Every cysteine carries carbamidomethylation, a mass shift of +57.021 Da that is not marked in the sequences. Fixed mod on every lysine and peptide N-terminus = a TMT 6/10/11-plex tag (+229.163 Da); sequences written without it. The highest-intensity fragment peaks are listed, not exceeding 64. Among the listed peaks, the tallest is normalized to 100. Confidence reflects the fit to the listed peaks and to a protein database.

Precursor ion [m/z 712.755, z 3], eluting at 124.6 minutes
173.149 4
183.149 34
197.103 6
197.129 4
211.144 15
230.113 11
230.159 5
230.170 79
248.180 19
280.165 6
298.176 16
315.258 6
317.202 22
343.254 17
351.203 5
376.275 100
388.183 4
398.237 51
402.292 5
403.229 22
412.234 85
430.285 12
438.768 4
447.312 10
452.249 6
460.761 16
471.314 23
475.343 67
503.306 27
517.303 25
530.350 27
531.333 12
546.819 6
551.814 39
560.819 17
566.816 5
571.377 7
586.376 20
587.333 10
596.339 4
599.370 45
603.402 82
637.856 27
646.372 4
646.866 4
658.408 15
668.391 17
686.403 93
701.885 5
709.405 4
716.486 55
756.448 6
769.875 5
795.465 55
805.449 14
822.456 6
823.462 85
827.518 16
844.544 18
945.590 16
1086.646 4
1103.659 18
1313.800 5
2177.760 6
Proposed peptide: LQQSHPLSATQIQVK
Match confidence: 99%
Close rivals: n/a
Monoisotopic mass: 2135.2468 Da
Explained intensity: 83%
Cleavages seen: 14 of 14
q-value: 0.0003
Taxon: Homo sapiens
Precursor neutral mass: 2135.243 Da
Order not fixed by the main ion series: none
Explained peaks:
173.149 4 n/a
183.149 34 int(PL-CO)
197.103 6 n/a
197.129 4 n/a
211.144 15 int(PL)
230.113 11 int(TQ)
230.159 5 n/a
230.170 79 tag ion
248.180 19 n/a
280.165 6 int(PLS-H2O)
298.176 16 int(PLS)
315.258 6 a1+
317.202 22 n/a
343.254 17 b1+
351.203 5 n/a
376.275 100 y1+
388.183 4 int(SATQ)
398.237 51 n/a
402.292 5 n/a
403.229 22 b5-H2O++
412.234 85 b5++
430.285 12 n/a
438.768 4 n/a
447.312 10 n/a
452.249 6 b6-NH3++
460.761 16 b6++
471.314 23 b2+
475.343 67 y2+
503.306 27 n/a
517.303 25 b7++
530.350 27 n/a
531.333 12 n/a
546.819 6 n/a
551.814 39 b8-H2O++
560.819 17 b8++
566.816 5 n/a
571.377 7 a3+
586.376 20 y3-NH3+
587.333 10 b9-H2O++
596.339 4 b9++
599.370 45 b3+
603.402 82 y3+
637.856 27 b10-H2O++
646.372 4 n/a
646.866 4 b10++
658.408 15 a4+
668.391 17 b4-H2O+
686.403 93 b4+
701.885 5 b11-H2O++
709.405 4 n/a
716.486 55 y4+
756.448 6 n/a
769.875 5 n/a
795.465 55 a5+
805.449 14 b5-H2O+
822.456 6 b13-H2O++
823.462 85 b5+
827.518 16 y5-NH3+
844.544 18 y5+
945.590 16 y6+
1086.646 4 n/a
1103.659 18 y8+
1313.800 5 y10+
2177.760 6 n/a

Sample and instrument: Species: Homo sapiens. The sample: material: lung tissue; clinical group: never-smoker lung adenocarcinoma without EGFR or ALK alteration; extract: tryptic peptides, high-pH reversed-phase fraction, global proteome; fraction: 14. Protease for the digest: trypsin. The fragmentation method was HCD, and the measurements were made on Q Exactive.